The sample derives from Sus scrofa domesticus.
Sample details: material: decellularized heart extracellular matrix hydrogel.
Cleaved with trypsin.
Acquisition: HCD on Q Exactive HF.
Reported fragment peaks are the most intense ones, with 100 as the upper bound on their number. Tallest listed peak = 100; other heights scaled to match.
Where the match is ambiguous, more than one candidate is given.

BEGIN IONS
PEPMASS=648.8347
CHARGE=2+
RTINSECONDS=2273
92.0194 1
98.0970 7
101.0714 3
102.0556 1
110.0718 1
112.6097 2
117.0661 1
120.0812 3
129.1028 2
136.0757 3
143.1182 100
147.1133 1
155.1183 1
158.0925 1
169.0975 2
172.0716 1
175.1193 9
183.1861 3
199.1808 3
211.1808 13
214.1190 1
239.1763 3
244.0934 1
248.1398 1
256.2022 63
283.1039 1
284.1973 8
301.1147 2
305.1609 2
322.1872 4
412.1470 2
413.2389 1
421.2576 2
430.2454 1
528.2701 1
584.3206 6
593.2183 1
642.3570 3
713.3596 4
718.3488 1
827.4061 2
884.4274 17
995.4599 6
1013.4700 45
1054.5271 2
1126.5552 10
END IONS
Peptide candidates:
1. [Carbamidomethyl]-LIEGNEYVFR | 0.85
Modified residues: carbamidomethylation on the N-terminus | Formula: C59H89N15O18 | Precursor mass error: +3.0 ppm | Share of listed intensity explained: 83% | Bond coverage: 8 of 9 | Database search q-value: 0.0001 | Residues the ladder does not order: N5-E6
Fragment ions: Imm-E at 102.0556, Imm-F at 120.0812, Imm-Y at 136.0757, a1 at 143.1182, y1-NH3 at 158.0925, int. GN at 172.0716, y1 at 175.1193, int. NE at 244.0934, a2 at 256.2022, int. EGN-H2O at 283.1039, b2 at 284.1973, int. EGN at 301.1147, y2-NH3 at 305.1609, y2 at 322.1872, b3 at 413.2389, y3 at 421.2576, y4 at 584.3206, y6 at 827.4061, y7 at 884.4274, y8-H2O at 995.4599, y8 at 1013.4700, y9 at 1126.5552